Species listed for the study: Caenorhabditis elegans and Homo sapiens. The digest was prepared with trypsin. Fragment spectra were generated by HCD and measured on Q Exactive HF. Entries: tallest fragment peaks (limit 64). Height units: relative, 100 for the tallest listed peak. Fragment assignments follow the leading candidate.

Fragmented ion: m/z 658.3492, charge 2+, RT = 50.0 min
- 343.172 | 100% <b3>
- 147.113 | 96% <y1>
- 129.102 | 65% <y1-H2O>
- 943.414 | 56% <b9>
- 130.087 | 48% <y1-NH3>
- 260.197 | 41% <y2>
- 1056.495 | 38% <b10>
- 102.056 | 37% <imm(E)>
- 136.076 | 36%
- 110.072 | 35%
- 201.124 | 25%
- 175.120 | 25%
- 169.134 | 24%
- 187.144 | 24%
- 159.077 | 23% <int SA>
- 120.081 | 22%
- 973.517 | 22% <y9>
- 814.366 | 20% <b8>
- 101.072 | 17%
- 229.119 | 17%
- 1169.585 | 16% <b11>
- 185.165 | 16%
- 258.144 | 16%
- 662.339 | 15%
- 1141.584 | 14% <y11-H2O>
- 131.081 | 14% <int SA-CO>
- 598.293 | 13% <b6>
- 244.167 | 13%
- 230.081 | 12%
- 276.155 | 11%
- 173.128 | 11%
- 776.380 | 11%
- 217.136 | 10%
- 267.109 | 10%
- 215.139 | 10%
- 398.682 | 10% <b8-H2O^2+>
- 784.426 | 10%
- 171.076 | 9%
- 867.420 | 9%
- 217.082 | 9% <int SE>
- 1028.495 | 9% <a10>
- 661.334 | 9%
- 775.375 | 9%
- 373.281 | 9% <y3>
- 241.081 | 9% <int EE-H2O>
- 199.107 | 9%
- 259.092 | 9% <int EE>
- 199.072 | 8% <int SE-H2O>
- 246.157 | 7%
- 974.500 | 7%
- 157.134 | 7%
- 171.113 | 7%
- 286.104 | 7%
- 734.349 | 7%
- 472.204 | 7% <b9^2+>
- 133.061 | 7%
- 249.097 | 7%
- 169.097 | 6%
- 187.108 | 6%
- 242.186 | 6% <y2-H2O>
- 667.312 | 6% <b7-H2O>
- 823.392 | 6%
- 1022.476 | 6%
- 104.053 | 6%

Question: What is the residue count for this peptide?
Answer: Residue count: 12.

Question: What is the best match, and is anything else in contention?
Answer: RADPSASEELLK, probability 99%

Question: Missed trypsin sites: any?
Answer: The sequence shows 1: after R1.

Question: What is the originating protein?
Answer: Calponin homology domain-containing protein (ebp-2, Q9XXA2, Caenorhabditis elegans), residues 198 to 209.

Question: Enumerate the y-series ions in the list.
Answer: y1, y2, y3 and y9.

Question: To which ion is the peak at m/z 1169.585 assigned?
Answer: The m/z 1169.585 peak is b11, meaning the first 11 residues (RADPSASEELL), charge 1+.